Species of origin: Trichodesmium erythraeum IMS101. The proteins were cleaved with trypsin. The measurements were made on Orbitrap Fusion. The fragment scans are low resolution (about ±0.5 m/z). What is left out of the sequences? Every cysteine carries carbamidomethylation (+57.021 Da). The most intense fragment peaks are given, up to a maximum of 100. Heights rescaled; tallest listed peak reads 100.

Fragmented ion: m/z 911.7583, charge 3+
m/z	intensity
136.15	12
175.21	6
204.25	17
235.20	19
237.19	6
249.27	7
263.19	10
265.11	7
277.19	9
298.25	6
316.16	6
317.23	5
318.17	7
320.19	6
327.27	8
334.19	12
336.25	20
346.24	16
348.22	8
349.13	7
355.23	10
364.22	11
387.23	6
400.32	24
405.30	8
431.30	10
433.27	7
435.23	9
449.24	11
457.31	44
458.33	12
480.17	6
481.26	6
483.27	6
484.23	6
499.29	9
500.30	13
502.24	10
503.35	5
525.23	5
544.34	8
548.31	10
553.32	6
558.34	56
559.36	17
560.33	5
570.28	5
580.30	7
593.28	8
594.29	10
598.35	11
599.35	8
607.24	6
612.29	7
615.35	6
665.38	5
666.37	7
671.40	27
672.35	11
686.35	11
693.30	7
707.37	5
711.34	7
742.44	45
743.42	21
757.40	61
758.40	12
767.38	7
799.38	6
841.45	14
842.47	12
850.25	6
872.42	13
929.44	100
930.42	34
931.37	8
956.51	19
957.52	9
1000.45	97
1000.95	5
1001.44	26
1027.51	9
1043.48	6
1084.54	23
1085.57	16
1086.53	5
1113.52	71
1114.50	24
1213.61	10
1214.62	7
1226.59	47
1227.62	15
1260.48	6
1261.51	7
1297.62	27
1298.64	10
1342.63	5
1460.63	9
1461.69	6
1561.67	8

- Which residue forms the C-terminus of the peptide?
  Residue: lysine (K).

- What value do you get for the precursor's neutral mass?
  Evaluating 3 × (m/z − 1.00728) gives 2732.253 Da.

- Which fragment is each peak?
  204.25 = y2; 400.32 = y4; 457.31 = y5; 558.34 = y6; 671.40 = y7; 336.25 = y7^2; 742.44 = y8; 841.45 = y9; 956.51 = y10; 1084.54 = y12; 1213.61 = y13; 607.24 = y13^2; 1342.63 = y14; 277.19 = b2; 334.19 = b3; 433.27 = b4; 593.28 = b5; 767.38 = b7; 1043.48 = b9; 1260.48 = b11; 598.35 = y13-H2O^2; 316.16 = b3-H2O; 405.30 = a4; 1027.51 = y11 or y20^2; 136.15 = imm Y; 458.33 = y5+i; 559.36 = y6+i; 672.35 = y7+i; 743.42 = y8+i; 957.52 = y10+i; 1085.57 = y12+i; 1214.62 = y13+i

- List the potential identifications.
  IYGVCSSYLCGMEEGADVAITGPVGK
Estimated probability: 0.99

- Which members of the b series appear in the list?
  b2, b3, b4, b5, b7, b9 and b11.

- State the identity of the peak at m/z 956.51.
  The peak at m/z 956.51 is assigned to y10, which represents the last 10 residues (DVAITGPVGK), charge 1+.

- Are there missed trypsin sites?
  It has none.